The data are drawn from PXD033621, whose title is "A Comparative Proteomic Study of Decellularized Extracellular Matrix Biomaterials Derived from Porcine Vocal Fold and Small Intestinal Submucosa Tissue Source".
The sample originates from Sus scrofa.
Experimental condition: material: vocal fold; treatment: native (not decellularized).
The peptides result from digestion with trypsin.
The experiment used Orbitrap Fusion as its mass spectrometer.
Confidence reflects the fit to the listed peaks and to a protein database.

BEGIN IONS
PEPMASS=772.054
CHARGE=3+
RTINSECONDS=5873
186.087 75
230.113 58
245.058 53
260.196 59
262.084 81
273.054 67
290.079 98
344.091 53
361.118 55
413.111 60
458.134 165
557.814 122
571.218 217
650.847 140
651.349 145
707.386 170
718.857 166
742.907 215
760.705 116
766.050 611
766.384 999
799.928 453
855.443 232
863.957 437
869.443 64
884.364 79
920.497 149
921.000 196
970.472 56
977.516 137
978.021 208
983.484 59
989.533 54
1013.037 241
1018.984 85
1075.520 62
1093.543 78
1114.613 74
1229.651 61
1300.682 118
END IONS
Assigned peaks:
m/z 766.384: p-NH3+++
m/z 766.050: p-H2O+++
m/z 799.928: y(15)++
m/z 863.957: y(16)++
m/z 1013.037: y(19)++
m/z 855.443: y(16)-NH3++
m/z 571.218: b(5)-NH3+
m/z 742.907: y(14)++
m/z 978.021: y(18)++ 13C
m/z 921.000: y(17)++ 13C
m/z 707.386: y(13)++
m/z 458.134: b(4)-NH3+
m/z 920.497: y(17)++
m/z 651.349: y(12)++ 13C
m/z 650.847: y(12)++
m/z 977.516: y(18)++
m/z 557.814: y(10)++
m/z 1300.682: y(12)+
m/z 290.079: b(2)+
m/z 1018.984: b(19)-H2O++
m/z 262.084: a(2)+
m/z 884.364: b(8)-NH3+
m/z 1093.543: y(20)++
m/z 186.087: internal AN
m/z 1114.613: y(10)+
m/z 273.054: b(2)-NH3+
m/z 1075.520: b(20)-H2O++
m/z 1229.651: y(11)+
m/z 260.196: y(2)+
m/z 361.118: b(3)+
m/z 344.091: b(3)-NH3+
Shortlist:
- QC[Carboxymethyl]ANLQNAIADAEQRGELALK - 99%
Modifications: carboxymethylation on C2 | Chemical formula: C95H160N30O35S | Calculated mass: 2313.1383 Da | Bond coverage: 12 of 20 | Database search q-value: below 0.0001 | Precursor neutral mass: 2313.140 Da | Order taken from the database: A12-A19, L20-K21